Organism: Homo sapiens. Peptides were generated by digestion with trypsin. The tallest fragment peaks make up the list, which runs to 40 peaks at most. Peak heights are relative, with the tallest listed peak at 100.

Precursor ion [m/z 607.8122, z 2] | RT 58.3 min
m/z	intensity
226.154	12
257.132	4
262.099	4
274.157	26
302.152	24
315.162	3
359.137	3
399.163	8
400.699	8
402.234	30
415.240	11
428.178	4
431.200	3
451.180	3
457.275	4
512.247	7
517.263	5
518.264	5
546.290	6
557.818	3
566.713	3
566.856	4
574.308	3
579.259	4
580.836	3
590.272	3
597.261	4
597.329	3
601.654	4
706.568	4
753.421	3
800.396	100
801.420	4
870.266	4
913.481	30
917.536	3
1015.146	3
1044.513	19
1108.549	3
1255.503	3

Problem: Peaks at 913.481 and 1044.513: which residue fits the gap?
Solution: The step is 131.032; methionine (M) has residue mass 131.040 and matches it.

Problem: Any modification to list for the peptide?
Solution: Yes, modified as follows: carbamidomethylation on the N-terminus.

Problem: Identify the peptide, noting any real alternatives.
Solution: (cam)-IMLPWDPTGK
Confidence in the match: 85%

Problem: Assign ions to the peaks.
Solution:
274.157,a2+
302.152,b2+
399.163,PWD internal
400.699,y7++
402.234,y4+
415.240,b3+
512.247,LPWD internal
517.263,y5+
800.396,y7+
913.481,y8+
1044.513,y9+